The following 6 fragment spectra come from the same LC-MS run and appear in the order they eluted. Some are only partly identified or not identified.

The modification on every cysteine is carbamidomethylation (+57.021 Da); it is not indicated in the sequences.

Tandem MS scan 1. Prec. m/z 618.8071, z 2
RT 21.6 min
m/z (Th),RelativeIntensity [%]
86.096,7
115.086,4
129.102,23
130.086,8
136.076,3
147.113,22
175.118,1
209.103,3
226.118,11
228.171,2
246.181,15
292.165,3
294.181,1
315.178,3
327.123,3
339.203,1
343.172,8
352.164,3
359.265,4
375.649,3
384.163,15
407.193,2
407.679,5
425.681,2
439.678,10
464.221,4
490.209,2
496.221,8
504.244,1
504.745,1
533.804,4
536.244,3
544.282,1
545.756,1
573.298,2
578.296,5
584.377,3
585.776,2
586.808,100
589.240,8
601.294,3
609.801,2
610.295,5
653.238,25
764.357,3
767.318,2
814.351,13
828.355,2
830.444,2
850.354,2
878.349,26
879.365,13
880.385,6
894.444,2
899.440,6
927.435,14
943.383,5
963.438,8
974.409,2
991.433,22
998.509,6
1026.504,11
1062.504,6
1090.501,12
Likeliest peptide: RADM[+15.9949]M[+31.9898]PQLVK
Posterior probability: 0.90
Molecular formula: C50H89N15O17S2 | Error: -0.5 ppm | Matched intensity: 75% | Cleavages seen: 7 of 9 | Observed mass: 1235.600 Da
Peak assignments: 86.096 = Imm-L/I, 129.102 = y1-H2O, 130.086 = y1-NH3, 147.113 = y1, 228.171 = y2-H2O, 246.181 = y2, 315.178 = a3, 327.123 = b5^2, 339.203 = internal PQL, 343.172 = b3, 359.265 = y3, 375.649 = b6^2, 439.678 = b7^2, 490.209 = b4, 496.221 = b8^2, 545.756 = b9^2, 584.377 = y5, 586.808 = prec-CH4SO^2, 589.240 = b5-CH4SO, 609.801 = prec-H2O^2, 610.295 = prec-NH3^2, 653.238 = b5, 814.351 = b7-CH4SO, 830.444 = y7-CH4SO, 850.354 = a7, 878.349 = b7, 894.444 = y7, 927.435 = b8-CH4SO, 963.438 = a8, 974.409 = b8-NH3, 991.433 = b8, 1026.504 = b9-CH4SO, 1062.504 = y9-H2O, 1090.501 = b9

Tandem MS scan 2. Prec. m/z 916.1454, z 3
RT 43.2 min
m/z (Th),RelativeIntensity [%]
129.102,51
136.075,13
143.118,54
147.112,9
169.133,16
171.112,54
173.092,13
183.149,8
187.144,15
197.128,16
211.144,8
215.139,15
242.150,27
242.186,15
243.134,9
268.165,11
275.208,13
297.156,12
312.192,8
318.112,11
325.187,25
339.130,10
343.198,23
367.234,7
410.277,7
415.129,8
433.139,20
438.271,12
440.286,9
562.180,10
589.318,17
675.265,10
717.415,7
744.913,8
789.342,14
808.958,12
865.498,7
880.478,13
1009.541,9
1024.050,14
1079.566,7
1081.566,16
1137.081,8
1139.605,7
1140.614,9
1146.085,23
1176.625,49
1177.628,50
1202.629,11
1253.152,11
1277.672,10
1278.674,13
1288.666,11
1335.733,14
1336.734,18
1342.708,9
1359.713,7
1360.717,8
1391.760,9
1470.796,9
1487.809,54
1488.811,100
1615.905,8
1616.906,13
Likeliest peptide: GLATLEDGMEIKPLTPAQ[+0.9840]YEEALKK
Posterior probability: 0.98
Molecular formula: C122H200N28O41S | Error: -0.1 ppm | Matched intensity: 71% | Cleavages seen: 17 of 24 | Observed mass: 2745.414 Da
Peak assignments: 129.102 = y1-H2O, 136.075 = Imm-Y, 143.118 = a2, 147.112 = y1, 171.112 = b2, 173.092 = internal AT, 183.149 = internal PL-CO, 187.144 = internal TL-CO, 197.128 = internal TL-H2O, 211.144 = internal PL, 215.139 = internal TL, 242.150 = b3, 242.186 = internal IK, 243.134 = internal LE, 275.208 = y2, 312.192 = internal PLT, 318.112 = internal GME, 325.187 = b4-H2O, 343.198 = b4, 433.139 = internal EDGM, 438.271 = b5-H2O, 589.318 = y10^2, 717.415 = y6, 744.913 = y13^2, 808.958 = y14^2, 865.498 = y15^2, 880.478 = y7, 1009.541 = y8, 1024.050 = y18^2, 1081.566 = y19^2, 1137.081 = y20-H2O^2, 1146.085 = y20^2, 1177.628 = y10, 1202.629 = y21^2, 1253.152 = y22^2, 1278.674 = y11, 1288.666 = y23^2, 1391.760 = y12, 1470.796 = y13-H2O, 1488.811 = y13, 1616.906 = y14

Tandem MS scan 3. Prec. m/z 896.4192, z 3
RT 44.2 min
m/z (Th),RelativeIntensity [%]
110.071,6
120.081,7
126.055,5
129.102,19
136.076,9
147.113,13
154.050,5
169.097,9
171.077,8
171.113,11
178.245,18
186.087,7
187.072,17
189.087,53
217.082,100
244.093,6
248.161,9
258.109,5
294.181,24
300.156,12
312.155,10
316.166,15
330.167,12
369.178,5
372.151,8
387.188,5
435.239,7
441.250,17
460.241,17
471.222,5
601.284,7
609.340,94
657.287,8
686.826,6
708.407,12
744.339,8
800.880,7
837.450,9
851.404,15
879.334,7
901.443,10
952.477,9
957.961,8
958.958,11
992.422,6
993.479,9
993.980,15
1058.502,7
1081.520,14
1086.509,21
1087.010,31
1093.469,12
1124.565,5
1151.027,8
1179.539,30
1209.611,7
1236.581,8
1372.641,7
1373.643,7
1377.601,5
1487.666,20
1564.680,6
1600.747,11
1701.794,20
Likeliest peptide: SELGEGEANVTLDM[+31.9898]KEDEVPAFFK
Posterior probability: 0.90
Molecular formula: C116H179N27O44S | Error: +1.4 ppm | Matched intensity: 80% | Cleavages seen: 19 of 23 | Observed mass: 2686.236 Da
Peak assignments: 120.081 = Imm-F, 129.102 = y1-H2O, 147.113 = y1, 169.097 = internal PA, 171.113 = internal LG, 186.087 = internal AN, 187.072 = internal GE, 189.087 = a2, 217.082 = b2, 244.093 = internal GEG, 258.109 = internal GEA, 294.181 = y2, 300.156 = internal ELG, 312.155 = b3-H2O, 316.166 = internal PAF, 330.167 = b3, 369.178 = b4-H2O, 372.151 = internal GEAN, 387.188 = b4, 441.250 = y3, 609.340 = y5, 686.826 = y11^2, 708.407 = y6, 744.339 = y12^2, 800.880 = y13^2, 837.450 = y7, 851.404 = y14^2, 952.477 = y8, 957.961 = y16^2, 993.479 = y17^2, 993.980 = y17^2 M+1, 1081.520 = y9, 1086.509 = y19^2, 1087.010 = y19^2 M+1, 1151.027 = y20^2, 1179.539 = y21^2, 1209.611 = y10, 1372.641 = y11, 1373.643 = y11 M+1, 1487.666 = y12, 1600.747 = y13, 1701.794 = y14

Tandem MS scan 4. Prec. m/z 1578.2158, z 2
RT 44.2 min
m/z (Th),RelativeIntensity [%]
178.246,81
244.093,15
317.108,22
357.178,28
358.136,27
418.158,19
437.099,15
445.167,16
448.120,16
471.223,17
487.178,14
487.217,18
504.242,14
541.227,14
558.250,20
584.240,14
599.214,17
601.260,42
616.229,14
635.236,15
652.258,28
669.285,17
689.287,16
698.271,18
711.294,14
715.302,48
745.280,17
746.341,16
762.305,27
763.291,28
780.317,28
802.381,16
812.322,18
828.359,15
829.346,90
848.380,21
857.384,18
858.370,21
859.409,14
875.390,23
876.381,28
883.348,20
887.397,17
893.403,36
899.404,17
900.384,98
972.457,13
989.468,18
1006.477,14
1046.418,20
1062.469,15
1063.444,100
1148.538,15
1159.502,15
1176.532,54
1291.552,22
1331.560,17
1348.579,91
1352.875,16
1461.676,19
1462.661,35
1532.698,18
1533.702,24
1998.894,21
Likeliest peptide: FSTSNDQIISPASQM[+15.9949]ALGDIYANNN[-17.0265]QNDK
Posterior probability: 0.55
Other candidates: FSTSNDQIISPASQM[+15.9949]ALGDIYANNNQN[-17.0265]DK [0.10]; another sequence or form [0.35]
The site of the modification is ambiguous.
Observed mass: 3154.417 Da
Peak assignments for the leading candidate: 244.093 = internal DQ, 317.108 = internal SND, 357.178 = internal DQI, 358.136 = internal NDQ, 418.158 = internal TSND, 445.167 = internal SNDQ, 471.223 = internal NDQI, 487.217 = y4-NH3, 504.242 = y4, 601.260 = y5, 635.236 = b6-NH3, 652.258 = b6, 698.271 = y6-NH3, 715.302 = y6, 762.305 = b7-H2O, 763.291 = b7-NH3, 780.317 = b7, 812.322 = y7-NH3, 829.346 = y7, 875.390 = b8-H2O, 876.381 = b8-NH3, 883.348 = y8-NH3, 893.403 = b8, 900.384 = y8, 989.468 = b9-NH3, 1046.418 = y9-NH3, 1063.444 = y9, 1159.502 = y10-NH3, 1176.532 = y10, 1291.552 = y11, 1331.560 = y12-NH3, 1348.579 = y12, 1461.676 = y13, 1532.698 = y14, 1533.702 = y14 M+1

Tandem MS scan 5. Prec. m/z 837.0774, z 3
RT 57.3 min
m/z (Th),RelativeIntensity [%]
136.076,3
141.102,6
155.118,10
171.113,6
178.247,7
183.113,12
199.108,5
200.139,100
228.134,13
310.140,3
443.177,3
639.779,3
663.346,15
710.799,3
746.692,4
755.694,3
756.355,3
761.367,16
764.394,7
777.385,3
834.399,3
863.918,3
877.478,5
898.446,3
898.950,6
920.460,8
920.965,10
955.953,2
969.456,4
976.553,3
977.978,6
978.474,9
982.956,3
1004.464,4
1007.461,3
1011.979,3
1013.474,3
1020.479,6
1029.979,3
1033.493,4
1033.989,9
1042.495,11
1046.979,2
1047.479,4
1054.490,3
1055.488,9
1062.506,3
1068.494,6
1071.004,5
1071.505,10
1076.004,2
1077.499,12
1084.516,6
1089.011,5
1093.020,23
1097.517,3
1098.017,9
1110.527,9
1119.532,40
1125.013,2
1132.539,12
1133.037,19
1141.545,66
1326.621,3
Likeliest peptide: NIPTEDLENLENLVLTPYQQK, carrying a calcium ion in place of two protons (+37.947 Da) at an undetermined site
Posterior probability: 0.90
Observed mass: 2508.210 Da
Peak assignments: 136.076 = Imm-Y, 171.113 = internal PT-CO, 199.108 = internal PT, 200.139 = a2, 228.134 = b2, 443.177 = internal PTED, 663.346 = y5, 761.367 = y19^3, 764.394 = y6, 863.918 = y14^2, 877.478 = y7, 920.460 = y15^2, 920.965 = y15^2 M+1, 969.456 = y16-NH3^2, 976.553 = y8, 977.978 = y16^2, 978.474 = y16^2 M+1, 1033.493 = y17-H2O^2, 1033.989 = y17-NH3^2, 1042.495 = y17^2, 1084.516 = y18-NH3^2, 1093.020 = y18^2, 1132.539 = y19-H2O^2, 1133.037 = y19-NH3^2, 1141.545 = y19^2

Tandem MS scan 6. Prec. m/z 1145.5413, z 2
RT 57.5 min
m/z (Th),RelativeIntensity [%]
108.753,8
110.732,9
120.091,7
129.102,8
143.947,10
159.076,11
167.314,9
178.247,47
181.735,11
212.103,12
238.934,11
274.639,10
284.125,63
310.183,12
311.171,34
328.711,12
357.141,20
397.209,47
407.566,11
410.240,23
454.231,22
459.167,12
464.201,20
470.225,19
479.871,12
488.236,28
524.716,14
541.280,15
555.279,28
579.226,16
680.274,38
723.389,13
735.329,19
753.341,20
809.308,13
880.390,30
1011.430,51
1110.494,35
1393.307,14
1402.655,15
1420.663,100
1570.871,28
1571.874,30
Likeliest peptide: SD[-18.0106]VLGTTDVPNVVMTVTDDDSK
Posterior probability: 0.65
Other candidates: S[-18.0106]DVLGTTDVPNVVMTVTDDDSK [0.20]
The site of the modification is ambiguous.
Observed mass: 2289.068 Da
Peak assignments for the leading candidate: 129.102 = y1-H2O, 159.076 = internal GT, 212.103 = internal PN, 284.125 = b3, 311.171 = internal VPN, 397.209 = b4, 410.240 = internal VPNV, 454.231 = b5, 464.201 = y4, 541.280 = internal PNVVM, 555.279 = b6, 579.226 = y5, 680.274 = y6, 753.341 = b8-H2O, 880.390 = y8, 1011.430 = y9, 1110.494 = y10, 1402.655 = y13-H2O, 1420.663 = y13

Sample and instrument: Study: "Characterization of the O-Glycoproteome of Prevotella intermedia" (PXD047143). Sample from Prevotella intermedia ATCC 25611 = DSM 20706. Recorded for this sample: strain: ATCC 25611. Proteins were digested with trypsin. The peptides were measured on Orbitrap Fusion Lumos.